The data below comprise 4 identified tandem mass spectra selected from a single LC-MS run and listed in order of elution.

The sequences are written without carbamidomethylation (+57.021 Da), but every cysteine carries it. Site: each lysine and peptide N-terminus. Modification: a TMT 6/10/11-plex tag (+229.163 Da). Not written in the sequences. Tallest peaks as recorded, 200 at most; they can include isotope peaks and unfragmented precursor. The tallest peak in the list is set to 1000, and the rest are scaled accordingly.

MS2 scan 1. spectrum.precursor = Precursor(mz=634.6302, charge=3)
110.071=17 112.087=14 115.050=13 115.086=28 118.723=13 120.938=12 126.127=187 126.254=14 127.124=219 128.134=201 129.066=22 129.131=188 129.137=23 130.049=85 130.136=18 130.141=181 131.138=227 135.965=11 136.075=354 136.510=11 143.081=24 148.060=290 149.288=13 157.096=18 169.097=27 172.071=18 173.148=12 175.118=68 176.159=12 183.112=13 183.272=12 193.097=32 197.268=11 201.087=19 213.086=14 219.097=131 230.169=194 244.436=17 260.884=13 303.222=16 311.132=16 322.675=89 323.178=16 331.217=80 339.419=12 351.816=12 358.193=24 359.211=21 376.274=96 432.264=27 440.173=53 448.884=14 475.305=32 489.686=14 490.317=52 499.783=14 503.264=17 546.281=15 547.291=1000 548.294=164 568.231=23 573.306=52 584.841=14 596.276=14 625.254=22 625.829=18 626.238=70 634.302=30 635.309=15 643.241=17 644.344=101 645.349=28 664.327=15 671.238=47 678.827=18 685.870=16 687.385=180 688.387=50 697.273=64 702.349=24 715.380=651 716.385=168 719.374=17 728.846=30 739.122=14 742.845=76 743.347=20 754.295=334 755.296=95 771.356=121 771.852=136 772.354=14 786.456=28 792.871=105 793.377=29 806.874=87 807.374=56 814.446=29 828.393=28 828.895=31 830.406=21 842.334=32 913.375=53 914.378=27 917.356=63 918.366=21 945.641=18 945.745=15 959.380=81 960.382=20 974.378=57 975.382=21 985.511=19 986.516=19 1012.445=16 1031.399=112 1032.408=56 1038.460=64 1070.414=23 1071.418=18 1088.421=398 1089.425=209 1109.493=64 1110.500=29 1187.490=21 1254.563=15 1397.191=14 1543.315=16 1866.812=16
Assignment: TTDPAVGGGYGAGEGAAAE + a sodium ion in place of a proton (+21.982 Da) (site open)
Confidence: probable, 90%
Fragment annotation:
- 115.050: int(GG)
- 115.086: int(AA-CO)
- 126.127: tag reporter
- 127.124: tag reporter
- 128.134: tag reporter
- 129.066: int(GA)
- 129.131: tag reporter
- 129.137: tag reporter
- 130.049: y1-H2O
- 130.136: tag reporter
- 130.141: tag reporter
- 131.138: tag reporter
- 136.075: imm(Y)
- 143.081: int(AA)
- 148.060: y1
- 157.096: int(VG)
- 169.097: int(PA)
- 172.071: int(GGG)
- 201.087: y2-H2O
- 213.086: int(DP)
- 219.097: y2
- 230.169: intact tag
- 303.222: a1
- 331.217: b1
- 432.264: b2
- 547.291: b3
- 548.294: b3 isotope
- 626.238: y7
- 644.344: b4
- 645.349: b4 isotope
- 687.385: a5
- 688.387: a5 isotope
- 697.273: y8
- 715.380: b5
- 716.385: b5 isotope
- 754.295: y9
- 755.296: y9 isotope
- 786.456: a6
- 814.446: b6
- 917.356: y10
- 918.366: y10 isotope
- 974.378: y11
- 975.382: y11 isotope
- 985.511: b9
- 986.516: b9 isotope
- 1031.399: y12
- 1032.408: y12 isotope
- 1070.414: y13-H2O
- 1071.418: y13-H2O isotope
- 1088.421: y13
- 1089.425: y13 isotope
- 1187.490: y14

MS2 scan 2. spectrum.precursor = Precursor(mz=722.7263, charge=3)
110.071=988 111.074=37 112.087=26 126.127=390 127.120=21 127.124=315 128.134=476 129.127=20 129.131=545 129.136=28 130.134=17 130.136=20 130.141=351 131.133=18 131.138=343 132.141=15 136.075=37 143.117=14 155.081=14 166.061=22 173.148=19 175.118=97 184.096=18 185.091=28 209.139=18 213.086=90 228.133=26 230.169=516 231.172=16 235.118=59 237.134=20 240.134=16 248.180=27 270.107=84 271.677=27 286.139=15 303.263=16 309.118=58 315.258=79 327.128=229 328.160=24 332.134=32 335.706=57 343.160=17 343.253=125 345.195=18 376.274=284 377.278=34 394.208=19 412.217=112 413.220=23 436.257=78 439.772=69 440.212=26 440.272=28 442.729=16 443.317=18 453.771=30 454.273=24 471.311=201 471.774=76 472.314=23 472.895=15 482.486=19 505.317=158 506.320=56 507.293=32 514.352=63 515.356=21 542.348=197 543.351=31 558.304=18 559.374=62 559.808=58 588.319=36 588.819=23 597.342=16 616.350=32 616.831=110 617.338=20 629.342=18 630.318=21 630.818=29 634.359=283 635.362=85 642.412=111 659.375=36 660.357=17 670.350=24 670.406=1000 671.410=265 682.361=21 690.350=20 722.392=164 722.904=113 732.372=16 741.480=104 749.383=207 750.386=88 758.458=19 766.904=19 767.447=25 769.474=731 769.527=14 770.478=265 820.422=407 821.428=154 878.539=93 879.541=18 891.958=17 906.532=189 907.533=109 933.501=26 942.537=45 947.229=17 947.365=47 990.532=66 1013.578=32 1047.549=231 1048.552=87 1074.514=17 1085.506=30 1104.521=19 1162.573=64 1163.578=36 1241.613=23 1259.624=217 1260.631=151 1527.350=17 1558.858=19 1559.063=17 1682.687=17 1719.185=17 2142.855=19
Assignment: IQAQVHPDGGIADEEK via the M+1 peak
Confidence: secure, 99%
Monoisotopic mass: 2164.1530 Da | Backbone bonds with an ion: 15 of 15
Fragment annotation:
- 110.071: imm(H)
- 111.074: imm(H) isotope
- 126.127: tag reporter
- 127.120: tag reporter
- 127.124: tag reporter
- 128.134: tag reporter
- 129.127: tag reporter
- 129.131: tag reporter
- 129.136: tag reporter
- 130.134: tag reporter
- 130.136: tag reporter
- 130.141: tag reporter
- 131.133: tag reporter
- 131.138: tag reporter
- 132.141: tag reporter isotope
- 185.091: int(PD-CO)
- 209.139: int(VH-CO)
- 213.086: int(PD)
- 228.133: int(QV)
- 230.169: intact tag
- 231.172: intact tag isotope
- 235.118: int(HP)
- 237.134: int(VH)
- 270.107: int(PDG)
- 315.258: a1
- 327.128: int(PDGG)
- 328.160: int(QAQ)
- 343.160: int(DGGI)
- 343.253: b1
- 376.274: y1
- 377.278: y1 isotope
- 440.212: int(PDGGI)
- 443.317: a2
- 453.771: b6^2+
- 454.273: b6^2+ isotope
- 471.311: b2
- 472.314: b2 isotope
- 505.317: y2
- 506.320: y2 isotope
- 514.352: a3
- 515.356: a3 isotope
- 542.348: b3
- 543.351: b3 isotope
- 559.808: b8^2+
- 588.319: b9^2+
- 588.819: b9^2+ isotope
- 616.350: y3-H2O
- 616.831: b10^2+
- 617.338: b10^2+ isotope
- 630.318: y10^2+
- 630.818: y10^2+ isotope
- 634.359: y3
- 635.362: y3 isotope
- 642.412: a4
- 670.406: b4
- 671.410: b4 isotope
- 722.392: parent^3+
- 741.480: a5
- 749.383: y4
- 750.386: y4 isotope
- 769.474: b5
- 770.478: b5 isotope
- 820.422: y5
- 821.428: y5 isotope
- 878.539: a6
- 879.541: a6 isotope
- 906.532: b6
- 907.533: b6 isotope
- 933.501: y6
- 990.532: y7
- 1047.549: y8
- 1048.552: y8 isotope
- 1162.573: y9
- 1163.578: y9 isotope
- 1241.613: y10-H2O
- 1259.624: y10
- 1260.631: y10 isotope

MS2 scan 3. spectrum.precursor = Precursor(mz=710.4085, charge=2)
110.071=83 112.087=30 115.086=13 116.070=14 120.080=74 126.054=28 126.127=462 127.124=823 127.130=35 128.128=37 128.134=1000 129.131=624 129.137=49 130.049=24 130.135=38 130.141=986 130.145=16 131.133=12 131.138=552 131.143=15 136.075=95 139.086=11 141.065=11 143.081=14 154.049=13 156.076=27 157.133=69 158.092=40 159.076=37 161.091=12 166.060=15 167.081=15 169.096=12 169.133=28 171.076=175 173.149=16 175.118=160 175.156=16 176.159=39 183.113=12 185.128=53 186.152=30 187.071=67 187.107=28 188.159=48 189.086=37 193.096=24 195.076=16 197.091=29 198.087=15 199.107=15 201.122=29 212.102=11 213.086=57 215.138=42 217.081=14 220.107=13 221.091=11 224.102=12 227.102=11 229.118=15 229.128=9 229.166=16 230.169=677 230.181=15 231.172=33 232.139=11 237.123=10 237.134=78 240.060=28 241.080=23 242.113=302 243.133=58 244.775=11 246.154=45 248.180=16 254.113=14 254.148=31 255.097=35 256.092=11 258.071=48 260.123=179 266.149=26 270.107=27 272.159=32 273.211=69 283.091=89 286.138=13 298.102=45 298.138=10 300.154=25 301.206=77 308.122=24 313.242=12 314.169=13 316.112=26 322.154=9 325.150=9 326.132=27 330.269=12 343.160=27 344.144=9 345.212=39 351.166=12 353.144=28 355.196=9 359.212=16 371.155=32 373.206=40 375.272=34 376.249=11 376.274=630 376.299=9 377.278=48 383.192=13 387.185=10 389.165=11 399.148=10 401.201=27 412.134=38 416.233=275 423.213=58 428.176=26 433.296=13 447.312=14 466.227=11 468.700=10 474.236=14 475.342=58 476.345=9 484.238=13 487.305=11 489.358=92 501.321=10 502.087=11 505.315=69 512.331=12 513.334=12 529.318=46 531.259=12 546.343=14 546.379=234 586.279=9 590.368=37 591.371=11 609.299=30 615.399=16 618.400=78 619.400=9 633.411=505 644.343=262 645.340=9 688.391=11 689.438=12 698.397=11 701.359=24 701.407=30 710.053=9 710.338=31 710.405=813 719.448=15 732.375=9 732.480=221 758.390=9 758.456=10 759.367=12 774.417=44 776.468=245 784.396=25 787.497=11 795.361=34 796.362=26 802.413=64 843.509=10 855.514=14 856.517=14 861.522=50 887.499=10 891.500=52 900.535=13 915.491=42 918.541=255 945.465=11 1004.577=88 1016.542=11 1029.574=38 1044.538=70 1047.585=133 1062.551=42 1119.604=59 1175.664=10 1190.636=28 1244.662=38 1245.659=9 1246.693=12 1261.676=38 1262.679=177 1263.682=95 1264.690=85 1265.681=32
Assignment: ADLN(deam)GTLEK
Confidence: secure, 99%
Monoisotopic mass: 1418.8023 Da | Mass error: +0.1 ppm | Backbone bonds with an ion: 8 of 8
Fragment annotation:
- 126.127: tag reporter
- 127.124: tag reporter
- 127.130: tag reporter
- 128.128: tag reporter
- 128.134: tag reporter
- 129.131: tag reporter
- 129.137: tag reporter
- 130.135: tag reporter
- 130.141: tag reporter
- 130.145: tag reporter
- 131.133: tag reporter
- 131.138: tag reporter
- 131.143: tag reporter
- 230.169: intact tag
- 231.172: intact tag isotope
- 254.148: int(GTL-H2O)
- 272.159: int(GTL)
- 273.211: a1
- 286.138: int(LN(deam)G)
- 301.206: b1
- 344.144: int(DLN(deam))
- 376.274: y1
- 377.278: y1 isotope
- 387.185: int(LN(deam)GT)
- 401.201: int(GTLE)
- 416.233: b2
- 487.305: y2-H2O
- 501.321: a3
- 505.315: y2
- 529.318: b3
- 618.400: y3
- 619.400: y3 isotope
- 644.343: b4
- 645.340: b4 isotope
- 701.359: b5
- 701.407: parent-H2O^2+
- 710.405: parent^2+
- 719.448: y4
- 758.456: y5-H2O
- 774.417: a6
- 776.468: y5
- 784.396: b6-H2O
- 802.413: b6
- 887.499: a7
- 891.500: y6
- 915.491: b7
- 1004.577: y7
- 1016.542: a8
- 1044.538: b8
- 1119.604: y8

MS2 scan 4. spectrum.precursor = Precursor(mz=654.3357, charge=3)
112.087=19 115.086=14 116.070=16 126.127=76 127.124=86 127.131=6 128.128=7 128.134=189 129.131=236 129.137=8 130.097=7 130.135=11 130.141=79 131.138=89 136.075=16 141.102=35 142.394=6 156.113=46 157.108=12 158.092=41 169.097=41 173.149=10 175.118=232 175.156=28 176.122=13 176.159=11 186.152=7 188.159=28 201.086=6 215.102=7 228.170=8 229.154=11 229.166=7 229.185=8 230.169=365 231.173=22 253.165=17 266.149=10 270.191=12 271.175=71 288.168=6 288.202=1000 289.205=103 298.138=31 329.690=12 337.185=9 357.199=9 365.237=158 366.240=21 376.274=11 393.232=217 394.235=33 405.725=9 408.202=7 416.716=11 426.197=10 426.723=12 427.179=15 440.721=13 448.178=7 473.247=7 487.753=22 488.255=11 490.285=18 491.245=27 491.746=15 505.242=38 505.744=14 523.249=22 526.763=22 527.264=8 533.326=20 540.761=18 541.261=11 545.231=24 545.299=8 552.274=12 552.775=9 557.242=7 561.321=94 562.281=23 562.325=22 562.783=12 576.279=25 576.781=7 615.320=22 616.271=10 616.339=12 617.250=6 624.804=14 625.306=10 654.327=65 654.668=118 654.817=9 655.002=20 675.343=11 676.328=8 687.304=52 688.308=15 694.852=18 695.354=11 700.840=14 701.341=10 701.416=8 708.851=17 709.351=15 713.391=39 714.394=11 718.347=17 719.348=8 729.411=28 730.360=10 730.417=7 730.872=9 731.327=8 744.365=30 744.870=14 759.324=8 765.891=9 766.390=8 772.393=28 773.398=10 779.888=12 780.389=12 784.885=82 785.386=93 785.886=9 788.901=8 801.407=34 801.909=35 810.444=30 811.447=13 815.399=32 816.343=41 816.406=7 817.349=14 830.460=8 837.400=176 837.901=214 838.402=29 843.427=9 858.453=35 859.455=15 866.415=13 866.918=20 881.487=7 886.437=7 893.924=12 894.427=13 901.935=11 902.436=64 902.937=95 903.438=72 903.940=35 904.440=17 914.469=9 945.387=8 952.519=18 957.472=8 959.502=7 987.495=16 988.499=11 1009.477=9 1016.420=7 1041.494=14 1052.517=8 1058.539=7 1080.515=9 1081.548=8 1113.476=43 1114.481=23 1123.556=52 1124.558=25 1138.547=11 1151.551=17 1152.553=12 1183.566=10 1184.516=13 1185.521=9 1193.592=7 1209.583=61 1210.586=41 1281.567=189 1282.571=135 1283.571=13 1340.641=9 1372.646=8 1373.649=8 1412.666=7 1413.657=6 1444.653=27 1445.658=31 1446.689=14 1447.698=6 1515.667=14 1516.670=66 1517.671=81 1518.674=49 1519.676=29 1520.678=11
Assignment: YPAPAEEAAPPAAADLR + a sodium ion in place of a proton (+21.982 Da) (site open)
Confidence: probable, 90%
Fragment annotation:
- 112.087: imm(R-NH3)
- 126.127: tag reporter
- 127.124: tag reporter
- 127.131: tag reporter
- 128.128: tag reporter
- 128.134: tag reporter
- 129.131: tag reporter
- 129.137: tag reporter
- 130.135: tag reporter
- 130.141: tag reporter
- 131.138: tag reporter
- 136.075: imm(Y)
- 141.102: int(PA-CO)
- 157.108: y1-H2O
- 158.092: y1-NH3
- 169.097: int(PA)
- 175.118: y1
- 176.122: y1 isotope
- 201.086: int(AE)
- 230.169: intact tag
- 231.173: intact tag isotope
- 266.149: int(PAP)
- 270.191: y2-H2O
- 271.175: y2-NH3
- 288.202: y2
- 289.205: y2 isotope
- 298.138: int(PAE)
- 337.185: int(PAPA)
- 357.199: y7^2+
- 365.237: a1
- 366.240: a1 isotope
- 393.232: b1
- 394.235: b1 isotope
- 405.725: y8^2+
- 426.197: int(PAAAD)
- 490.285: b2
- 491.245: y15^3+
- 523.249: int(PPAAAD)
- 533.326: a3
- 545.299: y5
- 552.274: y11^2+
- 552.775: y11^2+ isotope
- 561.321: b3
- 562.325: b3 isotope
- 616.339: y6
- 617.250: int(PAPAEE(na))
- 700.840: y14^2+
- 701.341: y14^2+ isotope
- 701.416: a5
- 713.391: y7
- 714.394: y7 isotope
- 729.411: b5
- 730.417: b5 isotope
- 784.885: y16^2+
- 785.386: y16^2+ isotope
- 785.886: y16^2+ 2nd isotope
- 810.444: y8
- 811.447: y8 isotope
- 830.460: a6
- 858.453: b6
- 859.455: b6 isotope
- 881.487: y9
- 952.519: y10
- 1009.477: b7
- 1052.517: a8
- 1080.515: b8
- 1123.556: a9
- 1124.558: a9 isotope
- 1151.551: b9
- 1152.553: b9 isotope

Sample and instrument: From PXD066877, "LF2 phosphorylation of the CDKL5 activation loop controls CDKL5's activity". Biological source: Chlamydomonas reinhardtii. The study asks how the kinase CDKL5 (LF5) is activated by LF2 and how its loss changes cilia in Chlamydomonas. Purified flagella from wild type and lf5 mutant cells, along with CDKL5 mutant and rescued strains, were compared by TMT-labelled proteomics and phosphoproteomics. Each run holds a TMT mix of several strains. Digestion enzyme: trypsin. Ion dissociation was performed by HCD.